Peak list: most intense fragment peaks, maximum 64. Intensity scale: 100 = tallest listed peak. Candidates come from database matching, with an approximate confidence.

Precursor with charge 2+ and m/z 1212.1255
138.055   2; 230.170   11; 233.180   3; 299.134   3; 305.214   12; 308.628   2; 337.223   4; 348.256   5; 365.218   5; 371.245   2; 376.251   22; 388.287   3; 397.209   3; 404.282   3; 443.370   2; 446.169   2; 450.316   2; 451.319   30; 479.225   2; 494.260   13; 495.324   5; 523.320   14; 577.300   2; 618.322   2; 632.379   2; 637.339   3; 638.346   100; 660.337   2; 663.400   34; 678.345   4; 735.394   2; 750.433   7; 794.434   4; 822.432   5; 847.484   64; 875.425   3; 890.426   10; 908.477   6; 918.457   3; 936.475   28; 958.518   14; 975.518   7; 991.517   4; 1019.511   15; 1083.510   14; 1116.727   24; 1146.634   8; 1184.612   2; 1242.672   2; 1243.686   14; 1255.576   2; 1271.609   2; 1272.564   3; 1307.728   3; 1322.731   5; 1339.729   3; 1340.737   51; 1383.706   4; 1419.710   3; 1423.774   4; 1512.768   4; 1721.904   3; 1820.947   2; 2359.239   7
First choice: [TMTpro]-AFDPSNM[Oxidation]PPGIEPSPDK[TMTpro]
Probability correct: 0.99
Runners-up: nothing close
Formula: C95[13C]14H169N21[15N]4O34S
Monoisotopic mass: 2422.2336 Da
Precursor error: +1.2 ppm
Explained intensity: 79%
Observed mass: 2422.236 Da
Residues the ladder does not order: G10-E12, P15-D16
Peak annotations:
  299.134 internal PSN
  305.214 whole tag
  348.256 a1+
  365.218 internal PPGI
  376.251 b1+
  397.209 internal PGIE
  446.169 internal PSNM[Oxidation]
  451.319 y1+
  494.260 internal PPGIE
  495.324 a2+
  523.320 b2+
  638.346 b3+
  663.400 y3+
  735.394 b4+
  750.433 y4+
  794.434 a5+
  822.432 b5+
  847.484 y5+
  908.477 a6+
  918.457 b6-H2O+
  936.475 b6+
  958.518 y6-H2O+
  1019.511 b7-CH4SO+
  1083.510 b7+
  1146.634 y8+
  1243.686 y9+
  1322.731 y10-H2O+
  1340.737 y10+
  1423.774 y11-CH4SO+
  1512.768 b12-CH4SO+
  1721.904 y14-CH4SO+

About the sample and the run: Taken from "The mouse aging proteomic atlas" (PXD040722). Sample source (organism): Mus musculus. Recorded for this sample: strain: C57BL/6J; genotype: wild type; mixed in run: ages 6, 15, 24 and 30 months. For digestion, trypsin was used. The mass spectrometer used for acquisition was Orbitrap Fusion Lumos.